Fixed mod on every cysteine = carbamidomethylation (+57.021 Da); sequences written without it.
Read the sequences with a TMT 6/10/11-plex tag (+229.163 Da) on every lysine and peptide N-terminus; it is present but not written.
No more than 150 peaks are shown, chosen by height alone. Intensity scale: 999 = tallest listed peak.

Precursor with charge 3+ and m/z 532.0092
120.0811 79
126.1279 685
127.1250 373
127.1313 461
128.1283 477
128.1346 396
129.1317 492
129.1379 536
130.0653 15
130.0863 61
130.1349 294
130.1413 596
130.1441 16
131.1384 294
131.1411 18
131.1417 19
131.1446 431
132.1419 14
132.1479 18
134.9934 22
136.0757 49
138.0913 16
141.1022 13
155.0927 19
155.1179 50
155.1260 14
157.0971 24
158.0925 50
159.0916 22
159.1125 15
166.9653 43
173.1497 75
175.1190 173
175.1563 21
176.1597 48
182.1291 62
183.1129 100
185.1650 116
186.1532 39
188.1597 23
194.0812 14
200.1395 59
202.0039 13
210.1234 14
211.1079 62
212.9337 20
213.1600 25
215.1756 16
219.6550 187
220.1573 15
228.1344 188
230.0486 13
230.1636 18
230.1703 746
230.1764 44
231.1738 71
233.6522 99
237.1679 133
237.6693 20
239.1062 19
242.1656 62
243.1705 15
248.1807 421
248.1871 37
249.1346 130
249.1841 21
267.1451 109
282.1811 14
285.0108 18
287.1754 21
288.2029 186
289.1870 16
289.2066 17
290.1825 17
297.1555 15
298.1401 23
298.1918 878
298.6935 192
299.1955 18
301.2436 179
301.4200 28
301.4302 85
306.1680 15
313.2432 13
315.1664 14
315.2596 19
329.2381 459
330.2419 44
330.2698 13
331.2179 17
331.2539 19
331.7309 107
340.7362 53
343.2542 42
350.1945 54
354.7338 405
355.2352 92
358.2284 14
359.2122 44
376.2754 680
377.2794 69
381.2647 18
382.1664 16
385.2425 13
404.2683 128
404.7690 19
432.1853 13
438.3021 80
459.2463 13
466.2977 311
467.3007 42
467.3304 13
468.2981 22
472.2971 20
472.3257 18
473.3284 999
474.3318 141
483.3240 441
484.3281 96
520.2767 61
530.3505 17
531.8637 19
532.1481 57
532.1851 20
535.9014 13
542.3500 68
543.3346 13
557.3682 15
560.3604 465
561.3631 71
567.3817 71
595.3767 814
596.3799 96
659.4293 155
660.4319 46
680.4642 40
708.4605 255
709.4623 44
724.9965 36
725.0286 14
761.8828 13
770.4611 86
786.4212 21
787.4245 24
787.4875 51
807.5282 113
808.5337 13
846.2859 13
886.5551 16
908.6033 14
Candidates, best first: no reliable match

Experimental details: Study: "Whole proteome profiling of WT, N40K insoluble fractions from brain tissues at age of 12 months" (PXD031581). Sample: Mus musculus. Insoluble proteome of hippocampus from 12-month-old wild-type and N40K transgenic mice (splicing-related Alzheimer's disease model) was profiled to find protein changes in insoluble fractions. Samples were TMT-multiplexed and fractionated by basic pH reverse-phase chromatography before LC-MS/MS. Recorded for this sample: run type: fraction series; material: hippocampus; time: 12 months of age; extract: RIPA-insoluble fraction (8 M urea, 2% SDS); tmt mix: wild type and N40K transgenic; fraction: 33. Peptides were generated by digestion with trypsin. The instrument in this experiment was Q Exactive HF; ions were fragmented by HCD.